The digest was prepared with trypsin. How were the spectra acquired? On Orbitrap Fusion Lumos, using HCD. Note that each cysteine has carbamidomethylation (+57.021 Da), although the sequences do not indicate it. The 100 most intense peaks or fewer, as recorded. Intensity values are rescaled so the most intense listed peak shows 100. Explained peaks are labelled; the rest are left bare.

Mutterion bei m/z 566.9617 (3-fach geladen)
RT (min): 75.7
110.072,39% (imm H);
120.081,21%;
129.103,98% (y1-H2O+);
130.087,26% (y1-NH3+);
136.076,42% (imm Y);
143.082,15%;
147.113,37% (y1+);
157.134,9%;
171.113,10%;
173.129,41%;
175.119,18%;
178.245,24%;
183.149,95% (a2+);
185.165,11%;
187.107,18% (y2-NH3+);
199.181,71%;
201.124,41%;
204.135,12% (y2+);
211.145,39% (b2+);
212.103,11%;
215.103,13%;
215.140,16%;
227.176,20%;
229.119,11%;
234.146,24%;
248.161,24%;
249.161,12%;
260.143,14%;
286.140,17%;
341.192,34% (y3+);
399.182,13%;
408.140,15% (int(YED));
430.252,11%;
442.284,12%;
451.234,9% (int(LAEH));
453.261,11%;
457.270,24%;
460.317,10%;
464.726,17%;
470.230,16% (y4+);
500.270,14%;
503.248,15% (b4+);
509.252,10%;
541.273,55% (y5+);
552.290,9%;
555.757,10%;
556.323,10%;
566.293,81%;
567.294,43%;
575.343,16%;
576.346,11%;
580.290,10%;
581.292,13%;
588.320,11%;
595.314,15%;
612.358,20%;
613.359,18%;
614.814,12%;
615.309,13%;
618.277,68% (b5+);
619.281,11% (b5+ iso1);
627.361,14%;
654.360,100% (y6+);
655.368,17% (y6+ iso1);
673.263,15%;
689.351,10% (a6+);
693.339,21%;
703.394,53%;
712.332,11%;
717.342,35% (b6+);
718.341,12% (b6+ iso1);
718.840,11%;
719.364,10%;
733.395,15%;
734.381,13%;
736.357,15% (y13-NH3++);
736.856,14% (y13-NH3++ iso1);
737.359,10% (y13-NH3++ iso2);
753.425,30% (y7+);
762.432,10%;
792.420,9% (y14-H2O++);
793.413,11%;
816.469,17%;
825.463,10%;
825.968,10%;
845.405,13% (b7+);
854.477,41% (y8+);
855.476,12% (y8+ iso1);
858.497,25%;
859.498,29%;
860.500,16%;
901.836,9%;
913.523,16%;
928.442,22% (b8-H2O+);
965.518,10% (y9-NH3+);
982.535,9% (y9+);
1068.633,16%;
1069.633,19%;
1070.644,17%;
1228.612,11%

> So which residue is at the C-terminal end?
Lysine [K].

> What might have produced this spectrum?
PLYEDVQTVLAEHGK
ID confidence: secure, 99%

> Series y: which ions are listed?
y1, y2, y3, y4, y5, y6, y7, y8 and y9.

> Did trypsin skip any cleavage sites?
Zero missed sites.

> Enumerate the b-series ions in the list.
b2, b4, b5, b6 and b7.